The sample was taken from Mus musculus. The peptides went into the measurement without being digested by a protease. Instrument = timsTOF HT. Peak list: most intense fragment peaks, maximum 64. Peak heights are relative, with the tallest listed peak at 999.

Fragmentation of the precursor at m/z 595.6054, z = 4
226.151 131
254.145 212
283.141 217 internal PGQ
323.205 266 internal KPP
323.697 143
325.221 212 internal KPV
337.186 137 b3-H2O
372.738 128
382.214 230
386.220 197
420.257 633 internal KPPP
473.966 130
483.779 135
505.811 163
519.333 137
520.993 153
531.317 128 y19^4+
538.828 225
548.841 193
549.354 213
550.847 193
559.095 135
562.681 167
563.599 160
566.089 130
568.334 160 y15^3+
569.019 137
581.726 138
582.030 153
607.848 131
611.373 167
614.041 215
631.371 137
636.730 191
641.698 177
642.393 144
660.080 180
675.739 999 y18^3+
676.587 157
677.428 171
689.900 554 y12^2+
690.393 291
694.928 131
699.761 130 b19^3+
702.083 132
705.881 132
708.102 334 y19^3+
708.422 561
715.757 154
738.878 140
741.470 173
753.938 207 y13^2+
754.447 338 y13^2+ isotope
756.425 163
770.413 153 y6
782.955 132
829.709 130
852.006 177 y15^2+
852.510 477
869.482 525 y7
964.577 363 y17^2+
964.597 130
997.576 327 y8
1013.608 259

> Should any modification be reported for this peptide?
Yes, namely acetylation on the N-terminus.

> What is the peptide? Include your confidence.
1) [Acetyl]-SKPPPKPVKPGQVKVFRALYT, probability 99%